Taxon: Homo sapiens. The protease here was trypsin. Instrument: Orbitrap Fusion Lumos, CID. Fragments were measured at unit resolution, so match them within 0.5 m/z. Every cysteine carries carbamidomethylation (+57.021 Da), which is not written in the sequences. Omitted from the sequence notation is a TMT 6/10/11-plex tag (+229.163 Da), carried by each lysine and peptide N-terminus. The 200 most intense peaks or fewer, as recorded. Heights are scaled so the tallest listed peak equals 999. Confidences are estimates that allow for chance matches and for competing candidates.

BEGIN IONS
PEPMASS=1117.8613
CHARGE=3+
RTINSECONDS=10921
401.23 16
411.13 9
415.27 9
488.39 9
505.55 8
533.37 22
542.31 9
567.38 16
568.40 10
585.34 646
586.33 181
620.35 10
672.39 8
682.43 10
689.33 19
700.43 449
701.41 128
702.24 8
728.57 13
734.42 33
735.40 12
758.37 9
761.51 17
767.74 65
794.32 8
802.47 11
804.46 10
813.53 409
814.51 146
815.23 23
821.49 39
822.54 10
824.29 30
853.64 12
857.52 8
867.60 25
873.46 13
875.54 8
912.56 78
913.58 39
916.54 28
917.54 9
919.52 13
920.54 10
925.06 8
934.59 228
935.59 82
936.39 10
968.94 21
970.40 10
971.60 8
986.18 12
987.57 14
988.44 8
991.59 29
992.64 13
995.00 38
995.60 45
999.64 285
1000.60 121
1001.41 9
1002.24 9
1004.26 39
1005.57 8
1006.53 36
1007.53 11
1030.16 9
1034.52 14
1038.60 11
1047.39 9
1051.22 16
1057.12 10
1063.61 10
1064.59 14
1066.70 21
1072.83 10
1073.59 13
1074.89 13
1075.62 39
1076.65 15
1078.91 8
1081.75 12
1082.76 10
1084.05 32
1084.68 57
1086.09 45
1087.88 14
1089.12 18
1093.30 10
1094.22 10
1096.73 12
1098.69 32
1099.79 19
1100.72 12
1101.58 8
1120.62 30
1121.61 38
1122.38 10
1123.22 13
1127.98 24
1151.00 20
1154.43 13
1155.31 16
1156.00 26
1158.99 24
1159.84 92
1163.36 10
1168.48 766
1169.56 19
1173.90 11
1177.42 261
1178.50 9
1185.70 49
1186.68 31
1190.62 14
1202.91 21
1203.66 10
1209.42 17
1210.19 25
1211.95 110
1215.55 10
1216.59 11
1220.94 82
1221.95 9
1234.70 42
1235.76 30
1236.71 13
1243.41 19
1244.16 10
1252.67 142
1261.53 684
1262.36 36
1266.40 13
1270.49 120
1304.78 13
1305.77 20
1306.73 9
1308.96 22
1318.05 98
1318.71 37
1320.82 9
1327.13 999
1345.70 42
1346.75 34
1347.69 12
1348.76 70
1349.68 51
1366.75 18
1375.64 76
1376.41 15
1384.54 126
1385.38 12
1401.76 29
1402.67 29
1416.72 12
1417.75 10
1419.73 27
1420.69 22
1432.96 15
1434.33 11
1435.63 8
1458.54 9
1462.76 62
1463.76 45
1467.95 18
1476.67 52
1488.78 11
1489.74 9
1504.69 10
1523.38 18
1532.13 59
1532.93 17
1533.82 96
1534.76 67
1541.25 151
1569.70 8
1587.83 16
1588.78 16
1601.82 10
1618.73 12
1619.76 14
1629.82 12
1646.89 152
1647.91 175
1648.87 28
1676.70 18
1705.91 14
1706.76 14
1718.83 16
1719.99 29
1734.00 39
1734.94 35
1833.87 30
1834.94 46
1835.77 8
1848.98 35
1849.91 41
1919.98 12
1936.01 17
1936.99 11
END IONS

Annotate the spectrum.
585.34 = y5 | 700.43 = y6 | 813.53 = y7 | 912.56 = y8 | 999.64 = y9 | 1098.69 = y10 | 1185.70 = y11 | 1345.70 = y12 | 533.37 = b3 | 734.42 = b5 | 821.49 = b6 | 934.59 = b7 | 991.59 = b8 | 1120.62 = b9 | 1348.76 = b11 | 1462.76 = b12 | 1533.82 = b13 | 1646.89 = b14 | 1734.00 = b15 | 867.60 = b15(2+) | 1848.98 = b16 | 1004.26 = b18(2+) | 1084.05 = b19(2+) | 1177.42 = b21(2+) | 1220.94 = b22(2+) | 1270.49 = b23(2+) | 1327.13 = b24(2+) | 1384.54 = b25(2+) | 1168.48 = b21-18(2+) | 1211.95 = b22-18(2+) | 1261.53 = b23-18(2+) | 1318.05 = b24-18(2+) | 586.33 = y5 13C | 701.41 = y6 13C | 735.40 = b5 13C | 814.51 = y7 13C | 822.54 = b6 13C | 913.58 = y8 13C | 935.59 = b7 13C | 992.64 = b8 13C | 1000.60 = y9 13C | 1099.79 = y10 13C | 1186.68 = y11 13C | 1346.75 = y12 13C | 1349.68 = b11 13C | 1463.76 = b12 13C | 1534.76 = b13 13C | 1647.91 = b14 13C | 1734.94 = b15 13C | 1849.91 = b16 13C

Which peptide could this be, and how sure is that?
STDSNSIGEDLNALSDSACSVSVLDPSEPR - high

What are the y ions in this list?
y5, y6, y7, y8, y9, y10, y11 and y12.

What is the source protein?
1-phosphatidylinositol 3-phosphate 5-kinase (PIKFYVE, Q9Y2I7), residues 223 to 252.